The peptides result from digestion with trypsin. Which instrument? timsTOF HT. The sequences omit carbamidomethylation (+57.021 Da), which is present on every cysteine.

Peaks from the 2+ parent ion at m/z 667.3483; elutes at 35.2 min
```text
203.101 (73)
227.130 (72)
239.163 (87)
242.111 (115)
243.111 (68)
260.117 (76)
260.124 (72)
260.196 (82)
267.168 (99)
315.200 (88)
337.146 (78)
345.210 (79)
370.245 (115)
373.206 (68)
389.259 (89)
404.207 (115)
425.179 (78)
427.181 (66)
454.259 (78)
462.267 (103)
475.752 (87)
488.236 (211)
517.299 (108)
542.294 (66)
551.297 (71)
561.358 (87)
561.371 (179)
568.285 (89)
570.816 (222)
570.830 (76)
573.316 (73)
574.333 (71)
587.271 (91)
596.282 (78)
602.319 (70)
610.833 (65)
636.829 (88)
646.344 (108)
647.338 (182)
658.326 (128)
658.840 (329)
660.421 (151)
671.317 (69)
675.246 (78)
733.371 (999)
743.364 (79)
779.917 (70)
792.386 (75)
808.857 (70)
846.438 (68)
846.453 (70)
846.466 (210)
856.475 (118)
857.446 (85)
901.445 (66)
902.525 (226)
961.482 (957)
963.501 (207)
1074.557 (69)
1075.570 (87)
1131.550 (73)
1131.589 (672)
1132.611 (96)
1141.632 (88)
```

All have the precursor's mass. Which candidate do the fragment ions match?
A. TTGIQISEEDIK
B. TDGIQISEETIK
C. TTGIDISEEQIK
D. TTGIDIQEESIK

C, peptide TTGIDISEEQIK. Matched b and y ions by option: 7 for A, 1 for B, 12 for C and 10 for D.

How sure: confident
Marked peaks: y2 +IK = 260.20, y4 +EQ = 517.30, y5 +E = 646.34, y6 +S = 733.37, y7 +I = 846.45, y8 +D = 961.48, y9 +I = 1074.56, y10 +G = 1131.59, b2 +TT = 203.10, b3 +G = 260.12, b4 +I = 373.21, b5 +D = 488.24, y3-H2O = 370.25, b3-H2O = 242.11, a4 = 345.21, precursor-NH3++ = 658.84